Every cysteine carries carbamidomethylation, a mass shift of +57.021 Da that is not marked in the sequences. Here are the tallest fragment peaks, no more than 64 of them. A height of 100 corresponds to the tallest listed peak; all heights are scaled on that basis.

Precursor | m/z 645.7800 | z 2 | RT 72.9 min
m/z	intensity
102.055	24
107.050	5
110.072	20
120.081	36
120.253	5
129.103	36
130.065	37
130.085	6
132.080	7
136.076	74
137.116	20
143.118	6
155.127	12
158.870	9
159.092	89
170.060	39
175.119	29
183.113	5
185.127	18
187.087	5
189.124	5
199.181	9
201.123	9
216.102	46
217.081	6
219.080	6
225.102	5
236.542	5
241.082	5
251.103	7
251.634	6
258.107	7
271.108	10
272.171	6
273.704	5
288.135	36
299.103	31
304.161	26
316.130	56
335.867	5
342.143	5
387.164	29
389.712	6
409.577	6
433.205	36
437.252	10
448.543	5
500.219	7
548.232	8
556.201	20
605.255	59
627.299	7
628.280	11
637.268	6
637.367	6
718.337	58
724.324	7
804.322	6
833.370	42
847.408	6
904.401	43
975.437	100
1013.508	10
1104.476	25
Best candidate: WEAADLGN[Deamidated]EER
Probability: 90%
PTMs: deamidation on N8
Elemental formula: C54H79N15O22
Bonds covered: 10 of 10
From protein: Small acidic protein (SMAP, O00193)
Position in protein: 27-37
Organism: Homo sapiens
Stretches of unproven order: none
Matched peaks:
| m/z | ion |
|---|---|
| 975.44 | y9 |
| 159.09 | immonium W |
| 605.26 | y5 |
| 718.34 | y6 |
| 316.13 | b2 |
| 904.40 | y8 |
| 833.37 | y7 |
| 288.14 | a2 |
| 433.21 | y3 |
| 387.16 | b3 |
| 175.12 | y1 |
| 304.16 | y2 |
| 1104.48 | y10 |
| 102.06 | immonium E |
| 548.23 | y4 |
| 258.11 | internal-AAD |
| 637.27 | precursor-NH3^2 |

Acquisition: Sample from Homo sapiens. Fragmentation technique: HCD.